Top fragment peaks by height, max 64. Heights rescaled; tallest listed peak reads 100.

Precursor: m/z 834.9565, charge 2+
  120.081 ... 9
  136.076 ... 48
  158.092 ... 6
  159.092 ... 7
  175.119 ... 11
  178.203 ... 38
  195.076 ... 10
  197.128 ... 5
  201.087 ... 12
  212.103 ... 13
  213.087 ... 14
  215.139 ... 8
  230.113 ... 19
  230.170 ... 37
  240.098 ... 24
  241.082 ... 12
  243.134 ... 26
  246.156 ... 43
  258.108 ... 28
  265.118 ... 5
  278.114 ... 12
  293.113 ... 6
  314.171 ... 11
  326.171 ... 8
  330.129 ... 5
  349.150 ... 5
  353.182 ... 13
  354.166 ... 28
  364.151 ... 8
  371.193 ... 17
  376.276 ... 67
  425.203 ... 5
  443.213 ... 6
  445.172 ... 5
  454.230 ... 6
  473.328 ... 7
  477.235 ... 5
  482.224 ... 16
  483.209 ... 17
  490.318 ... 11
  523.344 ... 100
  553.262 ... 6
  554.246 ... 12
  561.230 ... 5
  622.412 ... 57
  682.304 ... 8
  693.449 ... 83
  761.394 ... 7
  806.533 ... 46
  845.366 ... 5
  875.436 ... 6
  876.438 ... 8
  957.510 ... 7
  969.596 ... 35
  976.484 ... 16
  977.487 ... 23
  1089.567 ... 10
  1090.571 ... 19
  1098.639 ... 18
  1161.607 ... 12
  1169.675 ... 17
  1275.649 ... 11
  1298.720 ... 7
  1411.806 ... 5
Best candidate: QELEAEYLAVFK[TMT6plex]
P(correct): 99%
Elemental formula: C75[13C]4H122N15[15N]O23
Monoisotopic mass: 1667.8973 Da
Precursor error: +0.7 ppm
Backbone bonds with an ion: 10 of 11
Protein match: Sorting nexin-5 (Snx5, Q9D8U8)
Stretches of unproven order: Q1-E2
What each peak is:
  120.081 ... 9 "F immonium"
  136.076 ... 48 "Y immonium"
  158.092 ... 6 "none"
  159.092 ... 7 "none"
  175.119 ... 11 "none"
  178.203 ... 38 "none"
  195.076 ... 10 "none"
  197.128 ... 5 "none"
  201.087 ... 12 "internal-EA"
  212.103 ... 13 "none"
  213.087 ... 14 "none"
  215.139 ... 8 "internal-EL-CO"
  230.113 ... 19 "a2"
  230.170 ... 37 "intact tag"
  240.098 ... 24 "b2-H2O"
  241.082 ... 12 "b2-NH3"
  243.134 ... 26 "internal-EL"
  246.156 ... 43 "none"
  258.108 ... 28 "b2"
  265.118 ... 5 "internal-EY-CO"
  278.114 ... 12 "none"
  293.113 ... 6 "internal-EY"
  314.171 ... 11 "internal-LEA"
  326.171 ... 8 "none"
  330.129 ... 5 "internal-EAE"
  349.150 ... 5 "none"
  353.182 ... 13 "b3-H2O"
  354.166 ... 28 "b3-NH3"
  364.151 ... 8 "internal-AEY"
  371.193 ... 17 "b3"
  376.276 ... 67 "y1"
  425.203 ... 5 "none"
  443.213 ... 6 "internal-ELEA"
  445.172 ... 5 "none"
  454.230 ... 6 "none"
  473.328 ... 7 "none"
  477.235 ... 5 "internal-AEYL"
  482.224 ... 16 "b4-H2O"
  483.209 ... 17 "b4-NH3"
  490.318 ... 11 "none"
  523.344 ... 100 "y2"
  553.262 ... 6 "b5-H2O"
  554.246 ... 12 "b5-NH3"
  561.230 ... 5 "none"
  622.412 ... 57 "y3"
  682.304 ... 8 "b6-H2O"
  693.449 ... 83 "y4"
  761.394 ... 7 "none"
  806.533 ... 46 "y5"
  845.366 ... 5 "b7-H2O"
  875.436 ... 6 "none"
  876.438 ... 8 "none"
  957.510 ... 7 "none"
  969.596 ... 35 "y6"
  976.484 ... 16 "none"
  977.487 ... 23 "none"
  1089.567 ... 10 "none"
  1090.571 ... 19 "none"
  1098.639 ... 18 "y7"
  1161.607 ... 12 "none"
  1169.675 ... 17 "y8"
  1275.649 ... 11 "none"
  1298.720 ... 7 "y9"
  1411.806 ... 5 "y10"

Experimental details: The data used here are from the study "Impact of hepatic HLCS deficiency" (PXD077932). Source organism: Mus musculus. The sample: run type: fraction series; material: liver; genotype: Hlcs floxed; time: 24 h fasted; tmt mix: eGFP-injected control and iCre-injected Hlcs liver knockout; fraction: 16. Digest: trypsin. Mass spectrometer Orbitrap Fusion Lumos, fragmentation HCD.